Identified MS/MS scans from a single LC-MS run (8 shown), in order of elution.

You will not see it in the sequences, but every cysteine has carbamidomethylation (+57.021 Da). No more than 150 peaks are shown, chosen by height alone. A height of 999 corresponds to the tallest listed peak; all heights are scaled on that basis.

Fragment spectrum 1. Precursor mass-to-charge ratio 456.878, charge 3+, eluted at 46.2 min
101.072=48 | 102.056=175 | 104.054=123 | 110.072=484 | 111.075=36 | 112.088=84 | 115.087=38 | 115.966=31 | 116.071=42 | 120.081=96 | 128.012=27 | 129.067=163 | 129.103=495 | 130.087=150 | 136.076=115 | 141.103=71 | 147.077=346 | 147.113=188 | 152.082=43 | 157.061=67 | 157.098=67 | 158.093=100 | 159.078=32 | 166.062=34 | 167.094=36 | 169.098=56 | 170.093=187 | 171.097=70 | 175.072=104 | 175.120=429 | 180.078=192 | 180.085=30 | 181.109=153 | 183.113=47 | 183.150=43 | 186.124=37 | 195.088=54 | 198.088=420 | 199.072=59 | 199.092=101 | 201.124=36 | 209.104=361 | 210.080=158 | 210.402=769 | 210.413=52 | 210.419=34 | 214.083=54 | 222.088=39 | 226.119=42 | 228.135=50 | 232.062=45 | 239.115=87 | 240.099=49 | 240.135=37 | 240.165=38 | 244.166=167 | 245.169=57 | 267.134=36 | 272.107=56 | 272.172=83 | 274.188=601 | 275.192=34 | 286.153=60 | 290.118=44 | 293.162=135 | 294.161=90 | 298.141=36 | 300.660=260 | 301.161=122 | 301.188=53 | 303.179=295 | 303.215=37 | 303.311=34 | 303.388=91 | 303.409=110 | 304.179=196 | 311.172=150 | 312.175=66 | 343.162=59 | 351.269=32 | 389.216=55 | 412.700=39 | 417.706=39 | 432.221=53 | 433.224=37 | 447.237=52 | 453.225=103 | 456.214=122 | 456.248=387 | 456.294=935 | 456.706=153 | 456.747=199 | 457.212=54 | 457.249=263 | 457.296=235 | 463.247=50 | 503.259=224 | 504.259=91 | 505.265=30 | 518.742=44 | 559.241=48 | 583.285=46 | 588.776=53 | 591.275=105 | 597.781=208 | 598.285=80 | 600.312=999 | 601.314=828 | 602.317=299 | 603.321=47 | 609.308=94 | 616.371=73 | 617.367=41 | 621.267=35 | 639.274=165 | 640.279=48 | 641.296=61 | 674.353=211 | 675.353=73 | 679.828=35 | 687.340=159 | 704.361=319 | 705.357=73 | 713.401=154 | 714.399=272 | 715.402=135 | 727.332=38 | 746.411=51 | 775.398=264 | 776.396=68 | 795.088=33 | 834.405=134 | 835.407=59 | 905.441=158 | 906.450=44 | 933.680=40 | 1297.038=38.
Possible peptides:
  SSGTMAFSHCRK - 0.99
Modified residues: only the fixed ones; Matched intensity: 27%
Assignments:
- y1, 147.113
- y2, 303.215
- y3, 463.247
- y4, 600.312
- y4^2, 300.660
- y5, 687.340
- y6, 834.405
- y6^2, 417.706
- y7, 905.441
- y7^2, 453.225
- y8^2, 518.742
- y10^2, 597.781
- y11^2, 641.296
- b2, 175.072
- y1-18, 129.103
- y1-17, 130.087
- y4-17, 583.285
- y10-18^2, 588.776
- b2-18, 157.061
- b3-18, 214.083
- a2, 147.077
- internal GTM-18, 272.107
- internal GTM, 290.118
- Imm-M, 104.054
- Imm-H, 110.072
- Imm-R-17, 112.088
- Imm-F, 120.081
- Imm-H M+1, 111.075
- y4^2 M+1, 301.161
- y10^2 M+1, 598.285
- y6 M+1, 835.407
- y7 M+1, 906.450

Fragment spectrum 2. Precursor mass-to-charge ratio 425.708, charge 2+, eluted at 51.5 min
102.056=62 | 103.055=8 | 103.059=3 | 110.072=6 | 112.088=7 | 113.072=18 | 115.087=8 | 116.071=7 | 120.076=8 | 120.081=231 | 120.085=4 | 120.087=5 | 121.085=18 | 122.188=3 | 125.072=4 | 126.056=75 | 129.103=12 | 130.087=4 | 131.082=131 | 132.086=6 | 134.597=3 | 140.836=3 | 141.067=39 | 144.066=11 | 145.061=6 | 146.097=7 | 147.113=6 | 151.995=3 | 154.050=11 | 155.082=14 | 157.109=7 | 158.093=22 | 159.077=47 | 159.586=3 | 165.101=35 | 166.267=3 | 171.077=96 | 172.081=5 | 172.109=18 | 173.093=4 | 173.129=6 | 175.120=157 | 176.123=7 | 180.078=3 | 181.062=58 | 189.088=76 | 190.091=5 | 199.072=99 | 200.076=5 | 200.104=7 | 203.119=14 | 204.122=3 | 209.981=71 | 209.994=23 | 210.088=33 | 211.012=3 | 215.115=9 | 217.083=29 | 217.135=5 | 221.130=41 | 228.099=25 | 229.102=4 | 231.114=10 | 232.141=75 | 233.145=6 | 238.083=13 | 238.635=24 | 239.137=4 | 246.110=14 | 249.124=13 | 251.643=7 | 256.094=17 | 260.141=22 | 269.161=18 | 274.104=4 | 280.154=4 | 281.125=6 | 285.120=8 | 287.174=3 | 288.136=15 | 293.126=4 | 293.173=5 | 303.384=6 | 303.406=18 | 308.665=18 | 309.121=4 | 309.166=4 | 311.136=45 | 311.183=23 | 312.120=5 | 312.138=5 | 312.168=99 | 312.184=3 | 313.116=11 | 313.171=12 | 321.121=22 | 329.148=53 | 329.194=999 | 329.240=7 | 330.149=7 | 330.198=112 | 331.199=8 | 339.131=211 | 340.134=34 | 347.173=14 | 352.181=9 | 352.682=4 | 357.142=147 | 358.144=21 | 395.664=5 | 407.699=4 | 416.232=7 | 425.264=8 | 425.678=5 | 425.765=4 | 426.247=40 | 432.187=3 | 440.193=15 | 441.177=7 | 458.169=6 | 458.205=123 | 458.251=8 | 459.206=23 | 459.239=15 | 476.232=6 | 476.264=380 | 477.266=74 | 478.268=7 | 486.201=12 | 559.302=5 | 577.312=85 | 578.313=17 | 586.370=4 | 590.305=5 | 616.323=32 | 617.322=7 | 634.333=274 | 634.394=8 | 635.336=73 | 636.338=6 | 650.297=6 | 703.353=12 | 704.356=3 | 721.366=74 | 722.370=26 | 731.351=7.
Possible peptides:
  ESGTFPGR - 0.99
Modified residues: none; Matched intensity: 72%
Assignments:
- y1, 175.120
- y2, 232.141
- y3, 329.194
- y4, 476.264
- y4^2, 238.635
- y5, 577.312
- y6, 634.333
- y7, 721.366
- b2, 217.083
- b3, 274.104
- y1-18, 157.109
- y1-17, 158.093
- y2-17, 215.115
- y3-18, 311.183
- y3-17, 312.168
- y4-18, 458.251
- y4-17, 459.239
- y5-18, 559.302
- y5-18^2, 280.154
- y6-18, 616.323
- y6-18^2, 308.665
- y7-18, 703.353
- y7-18^2, 352.181
- b2-18, 199.072
- b3-18, 256.094
- b4-18, 357.142
- a1, 102.056
- a2, 189.088
- a3, 246.110
- internal GT-28, 131.082
- internal GT-18, 141.067
- internal SG, 145.061
- internal PG, 155.082
- internal GT, 159.077
- internal TF-28, 221.130
- internal TF-18, 231.114
- internal TF, 249.124
- Imm-R-17, 112.088
- Imm-F, 120.081
- a1 M+1, 103.059
- Imm-F M+1, 121.085
- internal GT-28 M+1, 132.086
- y1 M+1, 176.123
- a2 M+1, 190.091
- b2-18 M+1, 200.076
- y2 M+1, 233.145
- y4^2 M+1, 239.137
- y6-18^2 M+1, 309.166
- y3-17 M+1, 313.171
- y3 M+1, 330.198
- y3 M+2, 331.199
- y7-18^2 M+1, 352.682
- b4-18 M+1, 358.144
- y4 M+1, 477.266
- y4 M+2, 478.268
- y5 M+1, 578.313
- y6-18 M+1, 617.322
- y6 M+1, 635.336
- y6 M+2, 636.338
- y7-18 M+1, 704.356
- y7 M+1, 722.370

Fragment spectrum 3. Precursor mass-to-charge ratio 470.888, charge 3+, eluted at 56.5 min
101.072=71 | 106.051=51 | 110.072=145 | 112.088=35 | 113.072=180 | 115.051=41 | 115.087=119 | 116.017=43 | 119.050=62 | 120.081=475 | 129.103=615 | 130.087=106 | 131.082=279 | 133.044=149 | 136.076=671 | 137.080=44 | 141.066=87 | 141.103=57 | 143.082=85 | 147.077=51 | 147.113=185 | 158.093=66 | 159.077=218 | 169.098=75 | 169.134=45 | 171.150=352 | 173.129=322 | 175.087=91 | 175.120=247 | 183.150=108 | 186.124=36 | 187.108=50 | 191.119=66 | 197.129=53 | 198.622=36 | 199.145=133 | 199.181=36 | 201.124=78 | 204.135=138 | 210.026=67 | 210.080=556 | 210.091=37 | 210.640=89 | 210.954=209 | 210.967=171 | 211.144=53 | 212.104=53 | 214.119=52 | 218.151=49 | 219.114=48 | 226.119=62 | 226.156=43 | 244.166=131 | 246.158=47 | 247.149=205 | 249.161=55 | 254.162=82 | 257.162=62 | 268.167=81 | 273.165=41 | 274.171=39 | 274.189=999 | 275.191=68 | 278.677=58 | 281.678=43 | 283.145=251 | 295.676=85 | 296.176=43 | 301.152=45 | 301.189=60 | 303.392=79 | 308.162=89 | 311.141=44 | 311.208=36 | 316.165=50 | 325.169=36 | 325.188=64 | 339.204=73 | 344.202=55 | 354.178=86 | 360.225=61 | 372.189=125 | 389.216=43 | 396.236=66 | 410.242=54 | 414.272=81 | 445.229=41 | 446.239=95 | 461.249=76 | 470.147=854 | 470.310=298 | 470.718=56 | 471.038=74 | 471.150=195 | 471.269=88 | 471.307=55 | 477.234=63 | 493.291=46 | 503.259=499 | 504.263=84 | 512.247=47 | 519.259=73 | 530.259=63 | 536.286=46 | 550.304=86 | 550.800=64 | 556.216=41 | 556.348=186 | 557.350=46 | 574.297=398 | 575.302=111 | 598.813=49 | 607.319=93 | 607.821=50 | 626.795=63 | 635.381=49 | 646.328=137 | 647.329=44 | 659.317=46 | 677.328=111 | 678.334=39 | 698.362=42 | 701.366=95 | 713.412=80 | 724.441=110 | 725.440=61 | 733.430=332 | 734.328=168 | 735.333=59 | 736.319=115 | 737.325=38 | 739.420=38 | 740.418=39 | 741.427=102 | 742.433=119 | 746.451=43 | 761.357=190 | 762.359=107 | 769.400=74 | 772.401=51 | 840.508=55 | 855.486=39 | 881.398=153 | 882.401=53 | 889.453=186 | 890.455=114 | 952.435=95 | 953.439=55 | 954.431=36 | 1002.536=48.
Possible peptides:
  GTGDKAFCAGGDVR - 0.99
Modified residues: only the fixed ones; Matched intensity: 28%; Organism: Drosophila melanogaster
Assignments:
- y1, 175.120
- y2, 274.189
- y3, 389.216
- y4, 446.239
- y5, 503.259
- y6, 574.297
- y7, 734.328
- y8, 881.398
- y9, 952.435
- y12^2, 626.795
- b2, 159.077
- b6, 530.259
- b7, 677.328
- y1-17, 158.093
- y2-17, 257.162
- y3-17, 372.189
- b2-18, 141.066
- b6-18, 512.247
- b7-18, 659.317
- a2, 131.082
- internal GDK, 301.152
- Imm-R-17, 112.088
- Imm-F, 120.081
- Imm-C(cam), 133.044
- y2 M+1, 275.191
- y5 M+1, 504.263
- y6 M+1, 575.302
- b7 M+1, 678.334
- y7 M+1, 735.333
- y8 M+1, 882.401
- y9 M+1, 953.439

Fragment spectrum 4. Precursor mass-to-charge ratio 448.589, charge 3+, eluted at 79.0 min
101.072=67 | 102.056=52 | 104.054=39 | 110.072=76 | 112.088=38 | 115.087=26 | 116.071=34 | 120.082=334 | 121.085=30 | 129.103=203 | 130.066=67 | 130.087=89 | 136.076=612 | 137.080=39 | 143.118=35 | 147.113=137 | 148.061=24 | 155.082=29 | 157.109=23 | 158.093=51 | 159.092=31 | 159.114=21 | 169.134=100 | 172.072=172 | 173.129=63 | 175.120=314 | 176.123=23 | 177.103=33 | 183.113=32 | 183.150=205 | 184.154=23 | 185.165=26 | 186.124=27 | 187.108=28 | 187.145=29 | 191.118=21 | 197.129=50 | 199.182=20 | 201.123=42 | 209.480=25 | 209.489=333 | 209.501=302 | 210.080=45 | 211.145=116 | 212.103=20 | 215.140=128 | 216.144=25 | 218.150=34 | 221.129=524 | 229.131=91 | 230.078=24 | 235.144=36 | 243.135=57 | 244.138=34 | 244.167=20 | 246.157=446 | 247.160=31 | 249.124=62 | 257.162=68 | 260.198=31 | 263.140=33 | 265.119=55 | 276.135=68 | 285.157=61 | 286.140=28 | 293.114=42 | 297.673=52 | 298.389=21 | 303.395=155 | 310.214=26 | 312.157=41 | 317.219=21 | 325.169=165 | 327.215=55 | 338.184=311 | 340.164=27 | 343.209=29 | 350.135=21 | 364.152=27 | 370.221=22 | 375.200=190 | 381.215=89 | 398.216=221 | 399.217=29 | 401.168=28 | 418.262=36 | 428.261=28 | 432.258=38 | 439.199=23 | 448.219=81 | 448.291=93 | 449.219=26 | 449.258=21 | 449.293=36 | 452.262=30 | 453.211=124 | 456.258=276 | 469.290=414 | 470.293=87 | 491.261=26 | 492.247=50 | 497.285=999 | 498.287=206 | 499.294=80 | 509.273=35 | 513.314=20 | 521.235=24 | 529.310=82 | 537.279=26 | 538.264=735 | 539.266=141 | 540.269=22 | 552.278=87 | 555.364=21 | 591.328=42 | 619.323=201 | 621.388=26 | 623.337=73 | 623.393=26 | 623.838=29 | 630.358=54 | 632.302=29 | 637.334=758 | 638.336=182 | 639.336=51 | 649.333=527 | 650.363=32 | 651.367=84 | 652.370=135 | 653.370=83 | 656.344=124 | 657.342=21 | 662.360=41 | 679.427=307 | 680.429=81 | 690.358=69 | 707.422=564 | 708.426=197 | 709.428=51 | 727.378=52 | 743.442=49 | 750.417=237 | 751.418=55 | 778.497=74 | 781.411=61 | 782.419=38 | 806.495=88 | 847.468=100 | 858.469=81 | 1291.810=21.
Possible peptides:
  RPSGVPLVYEAR - 0.99
Modified residues: none; Matched intensity: 54%
Assignments:
- y1, 175.120
- y2, 246.157
- y3, 375.200
- y4, 538.264
- y5, 637.334
- y6, 750.417
- y7, 847.468
- b4, 398.216
- b5, 497.285
- b6^2, 297.673
- b7, 707.422
- b8, 806.495
- y1-18, 157.109
- y1-17, 158.093
- y2-17, 229.131
- y4-17, 521.235
- y5-18, 619.323
- a4, 370.221
- a5, 469.290
- a7, 679.427
- a8, 778.497
- internal VP-28, 169.134
- internal PL-28, 183.150
- internal VP, 197.129
- internal PL, 211.145
- internal VY-28, 235.144
- internal VY, 263.140
- internal YE-28, 265.119
- internal YE, 293.114
- internal VPL, 310.214
- internal YEA, 364.152
- Imm-E, 102.056
- Imm-R-17, 112.088
- Imm-Y, 136.076
- Imm-Y M+1, 137.080
- y1 M+1, 176.123
- internal PL-28 M+1, 184.154
- y2 M+1, 247.160
- b4 M+1, 399.217
- a5 M+1, 470.293
- b5 M+1, 498.287
- b5 M+2, 499.294
- y4 M+1, 539.266
- y4 M+2, 540.269
- y5 M+1, 638.336
- y5 M+2, 639.336
- a7 M+1, 680.429
- b7 M+1, 708.426
- b7 M+2, 709.428
- y6 M+1, 751.418

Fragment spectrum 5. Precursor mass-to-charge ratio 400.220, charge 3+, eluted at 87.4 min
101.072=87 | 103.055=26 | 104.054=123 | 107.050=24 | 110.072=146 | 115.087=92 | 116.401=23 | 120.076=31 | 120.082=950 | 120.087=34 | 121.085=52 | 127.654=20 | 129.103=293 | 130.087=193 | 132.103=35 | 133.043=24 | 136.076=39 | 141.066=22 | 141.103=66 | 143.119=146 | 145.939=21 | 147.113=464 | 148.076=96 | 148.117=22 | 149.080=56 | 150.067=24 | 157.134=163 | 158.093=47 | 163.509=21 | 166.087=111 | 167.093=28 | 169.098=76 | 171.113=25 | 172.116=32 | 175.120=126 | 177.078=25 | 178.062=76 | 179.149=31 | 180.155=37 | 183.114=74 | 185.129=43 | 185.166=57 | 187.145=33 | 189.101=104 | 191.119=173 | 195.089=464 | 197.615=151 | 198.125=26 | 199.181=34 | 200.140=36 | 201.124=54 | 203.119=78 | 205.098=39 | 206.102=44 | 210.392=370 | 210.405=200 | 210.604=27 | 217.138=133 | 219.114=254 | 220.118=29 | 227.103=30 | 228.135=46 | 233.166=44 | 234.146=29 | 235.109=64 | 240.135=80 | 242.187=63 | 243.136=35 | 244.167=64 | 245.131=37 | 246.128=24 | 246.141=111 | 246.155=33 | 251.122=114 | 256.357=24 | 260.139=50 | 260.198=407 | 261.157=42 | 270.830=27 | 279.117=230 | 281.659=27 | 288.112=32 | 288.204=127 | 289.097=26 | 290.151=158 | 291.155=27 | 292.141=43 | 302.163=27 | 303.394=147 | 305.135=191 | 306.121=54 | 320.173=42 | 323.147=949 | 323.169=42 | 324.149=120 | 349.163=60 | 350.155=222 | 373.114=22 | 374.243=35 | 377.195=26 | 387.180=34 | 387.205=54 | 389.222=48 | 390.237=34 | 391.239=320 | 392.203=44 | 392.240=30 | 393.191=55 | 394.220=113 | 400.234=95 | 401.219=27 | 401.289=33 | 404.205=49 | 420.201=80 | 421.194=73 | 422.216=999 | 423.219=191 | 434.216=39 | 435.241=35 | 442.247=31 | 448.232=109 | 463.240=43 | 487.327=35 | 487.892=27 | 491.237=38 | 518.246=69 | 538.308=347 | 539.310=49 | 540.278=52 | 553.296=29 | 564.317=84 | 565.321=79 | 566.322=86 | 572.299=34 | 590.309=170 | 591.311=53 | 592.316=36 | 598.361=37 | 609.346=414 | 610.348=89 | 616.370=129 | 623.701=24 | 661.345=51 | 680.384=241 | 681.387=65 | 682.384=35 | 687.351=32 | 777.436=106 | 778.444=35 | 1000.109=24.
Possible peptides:
  GHQVPAAFMIK - 0.99
Modified residues: none; Matched intensity: 66%; Organism: Drosophila melanogaster
Assignments:
- y1, 147.113
- y2, 260.198
- y3, 391.239
- y4, 538.308
- y5, 609.346
- y6, 680.384
- y7, 777.436
- y7^2, 389.222
- b2, 195.089
- b3, 323.147
- b4, 422.216
- b5^2, 260.139
- b6, 590.309
- b7, 661.345
- y1-18, 129.103
- y1-17, 130.087
- y2-18, 242.187
- b2-18, 177.078
- b3-18, 305.135
- b3-17, 306.121
- b4-18, 404.205
- b6-18, 572.299
- a2, 167.093
- precursor-18^3, 394.220
- internal PA-28, 141.103
- internal PA, 169.098
- internal AF-28, 191.119
- internal QV-28, 200.140
- internal MI-28, 217.138
- internal AF, 219.114
- internal QV, 228.135
- internal PAA, 240.135
- internal MI, 245.131
- internal FM-28, 251.122
- internal FM, 279.117
- internal AAF, 290.151
- internal AFM, 350.155
- internal PAAF, 387.205
- internal FMI, 392.203
- internal AAFM, 421.194
- internal AFMI, 463.240
- internal PAAFM, 518.246
- Imm-Q, 101.072
- Imm-M, 104.054
- Imm-H, 110.072
- Imm-F, 120.082
- Imm-F M+1, 121.085
- y1 M+1, 148.117
- internal AF M+1, 220.118
- internal AAF M+1, 291.155
- b3 M+1, 324.149
- y3 M+1, 392.240
- b4 M+1, 423.219
- y4 M+1, 539.310
- b6 M+1, 591.311
- b6 M+2, 592.316
- y5 M+1, 610.348
- y6 M+1, 681.387
- y6 M+2, 682.384
- y7 M+1, 778.444

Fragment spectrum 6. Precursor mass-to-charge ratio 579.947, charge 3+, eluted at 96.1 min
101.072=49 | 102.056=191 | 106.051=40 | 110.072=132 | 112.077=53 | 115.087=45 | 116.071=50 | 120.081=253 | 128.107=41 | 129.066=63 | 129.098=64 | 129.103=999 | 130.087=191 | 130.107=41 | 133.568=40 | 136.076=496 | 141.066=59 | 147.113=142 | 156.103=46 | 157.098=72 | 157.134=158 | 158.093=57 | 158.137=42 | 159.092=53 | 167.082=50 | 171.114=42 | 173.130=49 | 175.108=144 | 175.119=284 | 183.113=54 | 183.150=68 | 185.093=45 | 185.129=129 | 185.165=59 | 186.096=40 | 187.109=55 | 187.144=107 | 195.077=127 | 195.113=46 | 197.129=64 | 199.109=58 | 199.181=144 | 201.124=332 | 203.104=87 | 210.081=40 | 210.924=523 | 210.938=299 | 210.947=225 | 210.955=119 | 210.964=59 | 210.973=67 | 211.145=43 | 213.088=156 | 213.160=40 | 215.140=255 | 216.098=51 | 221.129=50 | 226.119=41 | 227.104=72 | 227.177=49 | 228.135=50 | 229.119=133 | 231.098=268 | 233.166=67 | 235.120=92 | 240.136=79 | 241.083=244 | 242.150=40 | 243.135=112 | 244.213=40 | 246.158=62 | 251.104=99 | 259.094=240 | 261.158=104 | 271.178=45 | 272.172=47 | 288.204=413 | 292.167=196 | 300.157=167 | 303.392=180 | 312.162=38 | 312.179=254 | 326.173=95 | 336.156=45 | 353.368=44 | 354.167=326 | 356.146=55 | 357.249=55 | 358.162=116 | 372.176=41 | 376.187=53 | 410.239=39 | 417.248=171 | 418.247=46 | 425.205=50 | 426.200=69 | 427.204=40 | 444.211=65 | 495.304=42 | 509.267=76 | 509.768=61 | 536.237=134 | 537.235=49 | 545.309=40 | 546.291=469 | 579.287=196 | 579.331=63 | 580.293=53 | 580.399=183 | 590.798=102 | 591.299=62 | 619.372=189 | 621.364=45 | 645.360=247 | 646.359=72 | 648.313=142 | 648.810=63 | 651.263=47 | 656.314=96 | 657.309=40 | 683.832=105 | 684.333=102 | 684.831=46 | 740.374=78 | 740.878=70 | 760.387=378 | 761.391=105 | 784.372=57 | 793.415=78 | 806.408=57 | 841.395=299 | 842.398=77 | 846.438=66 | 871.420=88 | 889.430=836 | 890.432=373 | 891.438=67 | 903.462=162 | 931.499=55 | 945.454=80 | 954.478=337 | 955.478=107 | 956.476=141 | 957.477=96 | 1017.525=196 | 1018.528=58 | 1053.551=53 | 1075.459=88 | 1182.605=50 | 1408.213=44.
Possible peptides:
  EELADYKEDVEELR - 0.99
Modified residues: none; Matched intensity: 39%; Organism: Drosophila melanogaster
Assignments:
- y1, 175.119
- y2, 288.204
- y3, 417.248
- y4, 546.291
- y5, 645.360
- y6, 760.387
- y7, 889.430
- y8, 1017.525
- y8^2, 509.267
- y9^2, 590.798
- y10^2, 648.313
- y11^2, 683.832
- y12^2, 740.374
- b2, 259.094
- b3, 372.176
- b7^2, 425.205
- y1-17, 158.093
- y2-17, 271.178
- y7-18, 871.420
- b2-18, 241.083
- b3-18, 354.167
- b9-18, 1075.459
- a1, 102.056
- a2, 231.098
- internal LAD, 300.157
- internal VEE, 358.162
- internal DYKE, 536.237
- Imm-Y, 136.076
- y3 M+1, 418.247
- y8^2 M+1, 509.768
- y9^2 M+1, 591.299
- y5 M+1, 646.359
- y10^2 M+1, 648.810
- y11^2 M+1, 684.333
- y11^2 M+2, 684.831
- y12^2 M+1, 740.878
- y6 M+1, 761.391
- y7 M+1, 890.432
- y7 M+2, 891.438
- y8 M+1, 1018.528

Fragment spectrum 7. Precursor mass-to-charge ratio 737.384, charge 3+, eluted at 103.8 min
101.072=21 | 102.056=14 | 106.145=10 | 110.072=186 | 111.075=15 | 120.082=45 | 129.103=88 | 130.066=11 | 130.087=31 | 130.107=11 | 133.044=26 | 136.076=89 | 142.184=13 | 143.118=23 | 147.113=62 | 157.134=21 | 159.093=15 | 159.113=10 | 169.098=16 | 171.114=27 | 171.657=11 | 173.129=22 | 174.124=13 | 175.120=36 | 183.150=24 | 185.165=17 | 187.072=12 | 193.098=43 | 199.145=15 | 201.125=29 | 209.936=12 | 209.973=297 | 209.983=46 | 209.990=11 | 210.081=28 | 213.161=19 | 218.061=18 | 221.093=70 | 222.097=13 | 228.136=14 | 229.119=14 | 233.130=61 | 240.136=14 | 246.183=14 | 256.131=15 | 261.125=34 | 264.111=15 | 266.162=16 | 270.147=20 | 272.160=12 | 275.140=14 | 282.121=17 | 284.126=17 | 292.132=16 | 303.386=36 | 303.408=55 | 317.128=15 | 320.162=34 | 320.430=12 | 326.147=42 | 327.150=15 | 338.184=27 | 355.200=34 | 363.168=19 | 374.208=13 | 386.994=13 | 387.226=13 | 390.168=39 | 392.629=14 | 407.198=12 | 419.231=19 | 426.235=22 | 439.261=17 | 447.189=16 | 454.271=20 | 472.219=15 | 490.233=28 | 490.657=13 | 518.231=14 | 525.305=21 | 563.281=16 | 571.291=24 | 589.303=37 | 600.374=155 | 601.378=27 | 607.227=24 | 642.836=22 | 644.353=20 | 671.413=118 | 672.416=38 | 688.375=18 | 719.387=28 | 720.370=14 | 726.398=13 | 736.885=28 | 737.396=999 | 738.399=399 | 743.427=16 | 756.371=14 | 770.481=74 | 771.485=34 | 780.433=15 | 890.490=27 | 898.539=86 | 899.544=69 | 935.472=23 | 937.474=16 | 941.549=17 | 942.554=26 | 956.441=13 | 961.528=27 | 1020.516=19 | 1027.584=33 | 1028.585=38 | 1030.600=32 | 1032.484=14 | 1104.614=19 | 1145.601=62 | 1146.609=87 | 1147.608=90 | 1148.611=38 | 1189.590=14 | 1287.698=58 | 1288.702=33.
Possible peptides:
  GYVSTVVGCPYEGAVAPSAVVK - 0.99
Modified residues: only the fixed ones; Matched intensity: 30%
Assignments:
- y1, 147.113
- y2, 246.183
- y3^2, 173.129
- y6, 600.374
- y7, 671.413
- y8, 770.481
- y10, 898.539
- y11, 1027.584
- y13, 1287.698
- y13^2, 644.353
- b2, 221.093
- b3, 320.162
- b4, 407.198
- y1-18, 129.103
- y1-17, 130.087
- y19-17^2, 937.474
- b5-18, 490.233
- b6-18, 589.303
- b7-18, 688.375
- a2, 193.098
- internal GAV, 228.136
- internal APS, 256.131
- internal VGC, 317.128
- internal VAPS, 355.200
- internal VSTV, 387.226
- internal PYE, 390.168
- internal PYEG, 447.189
- internal PSAVV, 454.271
- Imm-E, 102.056
- Imm-C(cam), 133.044
- Imm-Y, 136.076
- y1-18 M+1, 130.107
- b2 M+1, 222.097
- y6 M+1, 601.378
- y7 M+1, 672.416
- y8 M+1, 771.485
- y10 M+1, 899.544
- y11 M+1, 1028.585
- y13 M+1, 1288.702

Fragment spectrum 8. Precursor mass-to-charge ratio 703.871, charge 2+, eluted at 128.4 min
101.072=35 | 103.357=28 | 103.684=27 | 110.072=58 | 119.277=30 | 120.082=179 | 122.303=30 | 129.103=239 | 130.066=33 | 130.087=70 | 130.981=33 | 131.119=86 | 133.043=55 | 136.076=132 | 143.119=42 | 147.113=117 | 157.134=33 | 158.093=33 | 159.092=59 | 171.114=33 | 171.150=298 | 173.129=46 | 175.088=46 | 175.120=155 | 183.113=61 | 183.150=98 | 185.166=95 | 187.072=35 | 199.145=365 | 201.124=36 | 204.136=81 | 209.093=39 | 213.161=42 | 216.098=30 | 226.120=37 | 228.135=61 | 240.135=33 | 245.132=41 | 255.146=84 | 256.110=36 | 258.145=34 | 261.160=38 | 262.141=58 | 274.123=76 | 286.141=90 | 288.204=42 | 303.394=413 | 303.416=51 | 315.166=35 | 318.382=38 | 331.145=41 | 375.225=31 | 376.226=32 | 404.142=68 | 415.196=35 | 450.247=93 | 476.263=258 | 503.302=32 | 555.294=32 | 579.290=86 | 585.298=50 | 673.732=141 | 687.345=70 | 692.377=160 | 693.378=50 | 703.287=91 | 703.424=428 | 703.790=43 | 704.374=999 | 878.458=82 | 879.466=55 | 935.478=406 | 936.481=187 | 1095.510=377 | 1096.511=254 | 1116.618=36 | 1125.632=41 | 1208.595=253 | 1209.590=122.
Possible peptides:
  VVICGWLEFQR - 0.99
Modified residues: only the fixed ones; Matched intensity: 43%; Organism: Drosophila melanogaster
Assignments:
- y1, 175.120
- y3, 450.247
- y4, 579.290
- y5, 692.377
- y6, 878.458
- y7, 935.478
- y8, 1095.510
- y9, 1208.595
- b2, 199.145
- y1-17, 158.093
- a2, 171.150
- internal VI-28, 185.166
- internal VI, 213.161
- internal IC, 274.123
- internal ICG, 331.145
- internal CGW, 404.142
- Imm-Q, 101.072
- Imm-F, 120.082
- Imm-C(cam), 133.043
- Imm-W, 159.092
- y5 M+1, 693.378
- y6 M+1, 879.466
- y7 M+1, 936.481
- y8 M+1, 1096.511
- y9 M+1, 1209.590

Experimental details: Sample: Drosophila melanogaster. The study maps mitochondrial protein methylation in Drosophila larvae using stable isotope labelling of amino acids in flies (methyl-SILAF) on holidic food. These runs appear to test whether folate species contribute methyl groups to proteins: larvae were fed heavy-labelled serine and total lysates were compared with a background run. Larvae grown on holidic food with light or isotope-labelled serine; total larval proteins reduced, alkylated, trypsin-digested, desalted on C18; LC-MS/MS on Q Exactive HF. The sample was digested using trypsin. These are HCD spectra.